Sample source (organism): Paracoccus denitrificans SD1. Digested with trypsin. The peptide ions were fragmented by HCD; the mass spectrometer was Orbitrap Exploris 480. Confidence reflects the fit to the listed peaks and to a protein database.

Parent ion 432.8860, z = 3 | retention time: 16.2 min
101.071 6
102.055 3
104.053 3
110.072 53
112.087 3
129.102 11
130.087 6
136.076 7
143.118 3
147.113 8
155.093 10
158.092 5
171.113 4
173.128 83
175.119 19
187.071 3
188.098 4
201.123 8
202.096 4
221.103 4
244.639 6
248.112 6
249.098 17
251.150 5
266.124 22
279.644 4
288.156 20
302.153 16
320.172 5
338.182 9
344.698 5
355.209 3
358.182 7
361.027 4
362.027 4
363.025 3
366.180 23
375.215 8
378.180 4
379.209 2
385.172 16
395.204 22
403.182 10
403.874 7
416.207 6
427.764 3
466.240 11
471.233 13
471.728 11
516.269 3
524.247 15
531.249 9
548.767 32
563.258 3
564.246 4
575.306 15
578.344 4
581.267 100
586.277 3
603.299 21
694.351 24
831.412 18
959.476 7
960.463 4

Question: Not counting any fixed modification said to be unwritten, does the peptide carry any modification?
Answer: No reportable modification.

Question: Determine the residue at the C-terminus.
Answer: The residue is arginine (R).

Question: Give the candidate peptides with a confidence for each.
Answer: SLHQHIGEGYR
Certainty: 99%

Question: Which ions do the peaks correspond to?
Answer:
| m/z | ion |
|---|---|
| 101.071 | immonium Q |
| 102.055 | immonium E |
| 110.072 | immonium H |
| 112.087 | immonium R-NH3 |
| 136.076 | immonium Y |
| 143.118 | IG-CO internal |
| 158.092 | y1-NH3 |
| 171.113 | IG internal |
| 173.128 | a2 |
| 175.119 | y1 |
| 187.071 | GE internal |
| 201.123 | b2 |
| 251.150 | LH internal |
| 266.124 | HQ internal |
| 302.153 | b5²⁺ |
| 320.172 | b3-H2O |
| 338.182 | b3 |
| 366.180 | y9³⁺ |
| 378.180 | y3-NH3 |
| 379.209 | LHQ internal |
| 395.204 | y3 |
| 403.182 | HQH internal |
| 403.874 | y10³⁺ |
| 416.207 | y7²⁺ |
| 466.240 | b4 |
| 471.233 | b9-H2O²⁺ |
| 471.728 | b9-NH3²⁺ |
| 516.269 | LHQH internal |
| 524.247 | y4 |
| 548.767 | y9²⁺ |
| 563.258 | y5-H2O |
| 564.246 | y5-NH3 |
| 575.306 | a5 |
| 581.267 | y5 |
| 586.277 | b5-NH3 |
| 603.299 | b5 |
| 694.351 | y6 |
| 831.412 | y7 |
| 959.476 | b9 |